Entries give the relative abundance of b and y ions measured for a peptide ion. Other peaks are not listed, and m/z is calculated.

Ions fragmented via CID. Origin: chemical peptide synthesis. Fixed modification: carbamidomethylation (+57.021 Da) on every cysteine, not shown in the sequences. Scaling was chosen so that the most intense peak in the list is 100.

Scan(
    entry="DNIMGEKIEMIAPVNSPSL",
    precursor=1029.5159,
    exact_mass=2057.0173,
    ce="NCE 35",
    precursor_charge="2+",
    peak_mz=[316.187,343.161,403.219,517.262,616.330,660.266,713.383,771.389,784.420,788.361,792.919,828.410,858.439,871.926,897.504,901.445,914.981,920.453,963.969,972.002,1157.587,1161.528,1270.671,1274.612,1345.649,1398.766,1442.702,1541.770,1584.830,1655.813,1742.845],
    i=[4,1,3,3,3,2,56,3,100,2,2,9,3,3,9,7,15,3,27,18,4,8,2,77,48,2,1,4,2,3,4],
    label=["y3","b3","y4","y5","y6","b6","y7","b14++","y8","b7","y15++","b15++","y16++","b16++","y9","b8","y17++","b17++","b18++","y18++","y11","b10","y12","b11","b12","y13","b13","b14","y15","b15","b16"]
)

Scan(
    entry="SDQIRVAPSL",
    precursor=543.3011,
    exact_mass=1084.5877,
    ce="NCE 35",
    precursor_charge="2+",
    peak_mz=[219.134,316.187,331.125,385.711,387.224,434.238,442.272,444.209,477.754,486.292,499.785,600.310,642.393,699.378,755.477,770.416,883.536,954.500],
    i=[3,60,2,2,6,9,6,3,14,5,4,5,6,8,3,100,1,2],
    label=["y2","y3","b3","b7++","y4","b8++","y8++","b4","b9++","y5","y9++","b5","y6","b6","y7","b7","y8","b9"]
)

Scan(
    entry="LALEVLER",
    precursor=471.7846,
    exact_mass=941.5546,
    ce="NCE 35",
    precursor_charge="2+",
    peak_mz=[175.119,185.128,298.213,304.162,379.724,415.243,417.246,427.255,516.314,526.324,639.408,645.357,758.441,768.450,829.478],
    i=[5,31,16,24,52,2,35,24,46,18,15,50,100,5,9],
    label=["y1","b2","b3","y2","y6++","y7++","y3","b4","y4","b5","b6","y5","y6","b7","y7"]
)

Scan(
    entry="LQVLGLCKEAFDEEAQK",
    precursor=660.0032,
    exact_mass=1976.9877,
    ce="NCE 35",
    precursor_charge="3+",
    peak_mz=[242.150,341.218,433.698,454.302,475.251,511.324,521.292,556.810,597.786,604.294,624.408,630.344,677.801,687.858,719.321,734.343,752.379,762.854,784.439,816.901,819.396,852.419,866.389,868.930,916.448,932.959,937.426,1066.469,1112.613],
    i=[9,7,3,3,2,1,4,8,2,4,3,5,5,5,10,5,2,36,1,1,44,2,11,100,5,3,4,1,2],
    label=["b2","b3","y7++","b4","y4","b5","b9++","b10++","y10++","y5","b6","b11++","y11++","b12++","y6","y12++","b13++","y13++","b7","b14++","y14++","b15++","y7","y15++","b16++","y16++","y8","y9","b10"]
)

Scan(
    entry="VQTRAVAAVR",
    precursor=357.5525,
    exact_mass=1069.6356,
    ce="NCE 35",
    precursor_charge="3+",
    peak_mz=[208.634,228.134,274.187,278.664,328.198,345.224,371.738,416.262,422.262,486.291,556.320],
    i=[2,8,2,2,5,4,2,14,100,42,2],
    label=["y4++","b2","y2","b5++","b6++","y3","y7++","y4","y8++","y9++","b5"]
)

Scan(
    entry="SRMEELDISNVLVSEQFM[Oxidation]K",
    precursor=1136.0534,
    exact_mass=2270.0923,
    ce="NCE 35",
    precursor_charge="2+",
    peak_mz=[441.217,504.223,569.275,633.266,746.350,785.350,861.377,884.418,974.461,997.502,1061.493,1063.001,1092.537,1096.571,1175.536,1274.604,1297.646,1387.689,1410.730,1486.757,1525.757,1702.832,1830.890],
    i=[5,5,5,16,11,37,100,16,21,26,21,11,11,42,11,32,16,32,37,68,5,16,11],
    label=["y3","b4","y4","b5","b6","y6","b7","y7","b8","y8","b9","b18++","y18++","y9","b10","b11","y11","b12","y12","b13","y13","b15","b16"]
)

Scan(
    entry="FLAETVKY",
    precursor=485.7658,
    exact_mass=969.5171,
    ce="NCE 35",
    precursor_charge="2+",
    peak_mz=[182.081,261.160,310.176,332.197,395.229,409.245,412.232,461.239,510.292,562.287,639.335,661.356,710.372,789.451,823.456],
    i=[14,35,8,6,9,4,5,5,8,2,12,13,100,15,4],
    label=["y1","b2","y2","b3","b7++","y3","y7++","b4","y4","b5","y5","b6","y6","b7","y7"]
)

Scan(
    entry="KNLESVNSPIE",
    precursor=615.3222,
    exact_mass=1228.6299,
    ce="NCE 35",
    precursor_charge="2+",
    peak_mz=[243.145,261.145,356.229,358.197,436.727,445.229,485.272,541.796,559.272,572.304,658.341,671.372,745.373,785.415,872.447,874.415,969.500,987.499,1082.584],
    i=[2,6,5,70,2,39,55,46,31,18,15,53,39,45,100,12,5,4,50],
    label=["b2","y2","b3","y3","b8++","y4","b4","b10++","y5","b5","y6","b6","y7","b7","b8","y8","b9","y9","b10"]
)

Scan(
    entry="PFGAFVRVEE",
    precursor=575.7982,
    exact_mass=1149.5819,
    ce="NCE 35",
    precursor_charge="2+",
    peak_mz=[245.128,277.103,302.150,373.187,376.171,388.216,437.750,453.738,502.272,520.255,527.272,532.273,619.324,631.341,775.425,778.409,849.446,874.493,906.468,1003.536,1053.536],
    i=[16,1,16,17,2,3,5,1,29,12,6,26,8,30,6,46,12,8,100,7,18],
    label=["b2","y2","b3","b4","y3","b7++","b8++","y8++","b9++","b5","y9++","y4","b6","y5","b7","y6","y7","b8","y8","b9","y9"]
)

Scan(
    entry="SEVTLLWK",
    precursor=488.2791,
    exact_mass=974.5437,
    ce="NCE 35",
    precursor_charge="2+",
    peak_mz=[147.113,217.082,316.150,333.192,380.242,417.198,446.276,530.282,559.360,643.366,660.408,759.476,829.445],
    i=[1,45,12,9,4,4,10,4,7,5,40,100,6],
    label=["y1","b2","b3","y2","y6++","b4","y3","b5","y4","b6","y5","y6","b7"]
)

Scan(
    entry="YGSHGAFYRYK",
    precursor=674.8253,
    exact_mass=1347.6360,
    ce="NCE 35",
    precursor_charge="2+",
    peak_mz=[221.092,308.124,310.176,360.659,388.708,445.183,452.737,466.277,502.204,520.241,521.267,564.783,573.242,593.294,601.773,629.341,720.310,776.409,847.446,883.373,904.468,1039.474,1041.526,1128.558,1202.538],
    i=[3,2,5,1,3,20,2,10,17,28,72,31,27,25,31,24,15,46,33,9,100,11,6,1,8],
    label=["b2","b3","y2","b7++","y5++","b4","y7++","y3","b5","b9++","y8++","y9++","b6","y10++","b10++","y4","b7","y5","y6","b8","y7","b9","y8","y9","b10"]
)

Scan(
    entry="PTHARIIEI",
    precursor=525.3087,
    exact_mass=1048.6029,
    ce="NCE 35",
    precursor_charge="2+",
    peak_mz=[199.108,261.145,282.156,336.167,338.698,357.729,374.229,395.240,407.204,426.259,459.761,476.782,563.305,643.414,676.389,714.451,789.473,851.510,918.516,952.557],
    i=[2,3,1,1,7,1,1,12,2,49,100,10,2,4,4,10,19,9,8,1],
    label=["b2","y2","b5++","b3","b6++","y6++","y3","b7++","b4","y7++","b8++","y8++","b5","y5","b6","y6","b7","y7","b8","y8"]
)

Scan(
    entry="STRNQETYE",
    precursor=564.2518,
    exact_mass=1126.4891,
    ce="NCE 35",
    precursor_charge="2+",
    peak_mz=[294.148,311.124,345.188,409.194,412.171,459.231,490.725,520.736,541.214,587.290,669.273,716.332,783.316,817.380,939.417,980.443],
    i=[1,58,5,6,15,12,97,2,14,14,2,52,5,100,6,57],
    label=["b5++","y2","b3","b7++","y3","b4","b8++","y8++","y4","b5","y5","b6","y6","b7","y7","b8"]
)

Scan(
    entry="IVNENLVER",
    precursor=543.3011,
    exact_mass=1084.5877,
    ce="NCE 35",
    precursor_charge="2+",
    peak_mz=[175.119,213.160,304.162,327.203,403.230,437.225,456.245,486.759,516.314,570.288,630.357,683.372,759.400,782.441,873.442,911.483,972.511],
    i=[3,19,11,5,16,18,5,7,6,3,16,6,11,4,100,3,5],
    label=["y1","b2","y2","b3","y3","y7++","b4","y8++","y4","b5","y5","b6","y6","b7","y7","b8","y8"]
)